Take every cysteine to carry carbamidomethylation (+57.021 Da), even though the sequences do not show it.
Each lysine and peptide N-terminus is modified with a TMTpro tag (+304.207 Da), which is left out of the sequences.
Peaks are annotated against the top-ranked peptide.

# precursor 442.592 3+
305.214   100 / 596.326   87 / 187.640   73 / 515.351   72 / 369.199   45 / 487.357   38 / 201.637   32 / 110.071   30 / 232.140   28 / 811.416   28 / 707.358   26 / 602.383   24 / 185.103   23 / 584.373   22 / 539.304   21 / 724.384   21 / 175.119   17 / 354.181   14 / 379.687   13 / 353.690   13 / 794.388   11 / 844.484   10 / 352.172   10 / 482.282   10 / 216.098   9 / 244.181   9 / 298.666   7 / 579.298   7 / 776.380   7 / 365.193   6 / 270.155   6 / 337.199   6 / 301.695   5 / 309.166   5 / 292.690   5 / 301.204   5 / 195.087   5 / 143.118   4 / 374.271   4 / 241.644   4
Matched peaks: 175.119 (y1) | 232.140 (y2) | 369.199 (y3) | 185.103 (y3^2) | 482.282 (y4) | 241.644 (y4^2) | 539.304 (y5) | 270.155 (y5^2) | 596.326 (y6) | 298.666 (y6^2) | 724.384 (y7) | 811.416 (y8) | 515.351 (b2) | 602.383 (b3) | 844.484 (b6) | 352.172 (y3-NH3) | 579.298 (y6-NH3) | 707.358 (y7-NH3) | 354.181 (y7-NH3^2) | 794.388 (y8-NH3) | 584.373 (b3-H2O) | 374.271 (a1) | 487.357 (a2) | 195.087 (HG internal) | 216.098 (SQ internal) | 365.193 (GGIH internal) | 110.071 (imm H) | 305.214 (cleaved tag)
Hits:
- PISQGGIHGR (confident, 99%)
Formula: C51[13C]7H97N17[15N]2O16
Calculated monoisotopic mass: 1324.7536 Da
Cleavages seen: 8 of 9
Order taken from the database: P1-I2

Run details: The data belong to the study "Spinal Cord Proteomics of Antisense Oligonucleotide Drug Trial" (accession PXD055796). Source organism: Homo sapiens. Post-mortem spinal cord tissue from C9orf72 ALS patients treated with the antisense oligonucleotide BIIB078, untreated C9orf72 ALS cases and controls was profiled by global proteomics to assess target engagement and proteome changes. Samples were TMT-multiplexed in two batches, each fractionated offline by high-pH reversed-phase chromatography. Conditions of this sample: run type: fraction series; material: spinal cord tissue; extract: high-pH reversed-phase peptide fraction; fraction: 86. Proteolytic enzyme: trypsin. Setup: Orbitrap Astral, HCD.